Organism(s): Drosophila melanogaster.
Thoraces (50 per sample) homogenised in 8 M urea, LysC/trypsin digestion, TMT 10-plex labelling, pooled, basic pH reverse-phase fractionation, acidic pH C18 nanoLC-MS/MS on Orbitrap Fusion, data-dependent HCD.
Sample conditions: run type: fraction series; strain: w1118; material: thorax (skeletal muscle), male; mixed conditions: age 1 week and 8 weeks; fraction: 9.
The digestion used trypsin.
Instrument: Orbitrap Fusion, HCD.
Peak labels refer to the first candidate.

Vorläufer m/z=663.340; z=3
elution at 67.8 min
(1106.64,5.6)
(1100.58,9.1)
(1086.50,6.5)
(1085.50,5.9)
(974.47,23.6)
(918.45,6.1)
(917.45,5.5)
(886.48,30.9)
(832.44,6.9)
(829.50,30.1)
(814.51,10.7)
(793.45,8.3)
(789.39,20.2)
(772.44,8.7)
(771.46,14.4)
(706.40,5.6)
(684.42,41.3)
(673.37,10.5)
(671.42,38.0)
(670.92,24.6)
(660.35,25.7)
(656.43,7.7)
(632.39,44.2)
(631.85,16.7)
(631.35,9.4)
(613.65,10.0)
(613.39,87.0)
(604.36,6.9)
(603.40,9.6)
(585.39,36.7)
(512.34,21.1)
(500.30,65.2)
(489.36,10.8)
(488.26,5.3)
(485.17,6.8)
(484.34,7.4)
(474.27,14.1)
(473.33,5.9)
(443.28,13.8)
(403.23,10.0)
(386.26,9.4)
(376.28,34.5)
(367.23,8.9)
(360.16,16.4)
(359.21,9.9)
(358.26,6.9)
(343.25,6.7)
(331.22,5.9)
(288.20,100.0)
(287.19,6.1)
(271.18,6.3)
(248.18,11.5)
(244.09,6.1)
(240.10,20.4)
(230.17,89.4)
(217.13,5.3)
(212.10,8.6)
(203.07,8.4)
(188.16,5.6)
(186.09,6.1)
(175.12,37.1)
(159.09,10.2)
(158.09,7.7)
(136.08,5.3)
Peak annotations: [(175.12, "y(1) +R"), (288.20, "y(2) +I"), (403.23, "y(3) +D"), (474.27, "y(4) +A"), (660.35, "y(5) +W"), (789.39, "y(6) +E"), (917.45, "y(7) +Q"), (974.47, "y(8) +G"), (287.19, "b(1) +[TMT6plex]-G"), (386.26, "b(2) +V"), (443.28, "b(3) +G"), (500.30, "b(4) +G"), (613.39, "b(5) +L"), (684.42, "b(6) +A"), (771.46, "b(7) +S"), (886.48, "b(8) +D"), (158.09, "y(1)-NH3"), (271.18, "y(2)-NH3"), (1085.50, "y(9)-NH3"), (358.26, "a(2)"), (585.39, "a(5)"), (656.43, "a(6)"), (186.09, "int QG"), (203.07, "int SD"), (244.09, "int DQ"), (159.09, "W immonium"), (230.17, "tag ion"), (918.45, "y(7) isotope"), (1086.50, "y(9)-NH3 isotope")]
ID: [TMT6plex]-GVGGLASDQGQEWADIR
Assignment confidence: 99%
Modified residues: a TMT 6/10/11-plex tag on the N-terminus
Chemical formula: C82[13C]4H135N24[15N]O29
Calculated mass: 1986.9962 Da
Matched intensity: 61%
Organism: Drosophila melanogaster
Observed mass: 1986.998 Da
Stretches of unproven order: none